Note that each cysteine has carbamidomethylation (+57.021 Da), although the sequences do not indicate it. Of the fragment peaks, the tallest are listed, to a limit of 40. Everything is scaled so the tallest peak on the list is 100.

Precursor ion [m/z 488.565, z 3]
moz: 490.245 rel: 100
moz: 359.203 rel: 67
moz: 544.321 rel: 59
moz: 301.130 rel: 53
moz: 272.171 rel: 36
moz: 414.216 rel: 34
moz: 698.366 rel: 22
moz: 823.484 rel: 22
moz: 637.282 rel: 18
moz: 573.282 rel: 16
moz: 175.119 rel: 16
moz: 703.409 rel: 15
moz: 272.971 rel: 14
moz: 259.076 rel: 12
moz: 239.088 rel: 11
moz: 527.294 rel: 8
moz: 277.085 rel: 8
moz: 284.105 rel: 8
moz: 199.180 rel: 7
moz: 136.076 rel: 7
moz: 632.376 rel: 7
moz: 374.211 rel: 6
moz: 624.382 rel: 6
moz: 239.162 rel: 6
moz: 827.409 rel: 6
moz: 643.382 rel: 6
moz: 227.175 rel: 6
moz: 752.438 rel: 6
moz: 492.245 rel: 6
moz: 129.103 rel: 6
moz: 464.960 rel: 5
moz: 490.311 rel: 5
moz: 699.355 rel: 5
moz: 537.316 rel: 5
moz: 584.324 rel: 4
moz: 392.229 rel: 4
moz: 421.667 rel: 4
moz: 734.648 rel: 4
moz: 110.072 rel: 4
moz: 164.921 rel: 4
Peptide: YHILGNEM[Oxidation]MSPR
Confidence in the match: 0.95
Mods: oxidation on M8; Monoisotopic mass: 1462.6697 Da; Bonds covered: 10 of 11; Source protein: Kelch-like protein 24 (KLHL24, Q6TFL4); Observed mass: 1462.673 Da; Order taken from the database: Y1-H2
Peak labels:
moz: 490.245 rel: 100 label: y4
moz: 359.203 rel: 67 label: y3
moz: 544.321 rel: 59 label: n/a
moz: 301.130 rel: 53 label: b2
moz: 272.171 rel: 36 label: y2
moz: 414.216 rel: 34 label: b3
moz: 698.366 rel: 22 label: b6
moz: 823.484 rel: 22 label: n/a
moz: 637.282 rel: 18 label: y5
moz: 573.282 rel: 16 label: y10-H2O²⁺
moz: 175.119 rel: 16 label: y1
moz: 703.409 rel: 15 label: n/a
moz: 272.971 rel: 14 label: n/a
moz: 259.076 rel: 12 label: internal EM[Oxidation]-H2O
moz: 239.088 rel: 11 label: n/a
moz: 527.294 rel: 8 label: b4
moz: 277.085 rel: 8 label: internal EM[Oxidation]
moz: 284.105 rel: 8 label: n/a
moz: 199.180 rel: 7 label: internal IL-CO
moz: 136.076 rel: 7 label: imm Y
moz: 632.376 rel: 7 label: n/a
moz: 374.211 rel: 6 label: n/a
moz: 624.382 rel: 6 label: n/a
moz: 239.162 rel: 6 label: n/a
moz: 827.409 rel: 6 label: b7
moz: 643.382 rel: 6 label: n/a
moz: 227.175 rel: 6 label: internal IL
moz: 752.438 rel: 6 label: n/a
moz: 492.245 rel: 6 label: n/a
moz: 129.103 rel: 6 label: n/a
moz: 464.960 rel: 5 label: n/a
moz: 490.311 rel: 5 label: n/a
moz: 699.355 rel: 5 label: n/a
moz: 537.316 rel: 5 label: n/a
moz: 584.324 rel: 4 label: b5
moz: 392.229 rel: 4 label: n/a
moz: 421.667 rel: 4 label: n/a
moz: 734.648 rel: 4 label: n/a
moz: 110.072 rel: 4 label: imm H
moz: 164.921 rel: 4 label: n/a

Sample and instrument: This sample is of Homo sapiens origin. Digestion: trypsin. Dissociation method: HCD.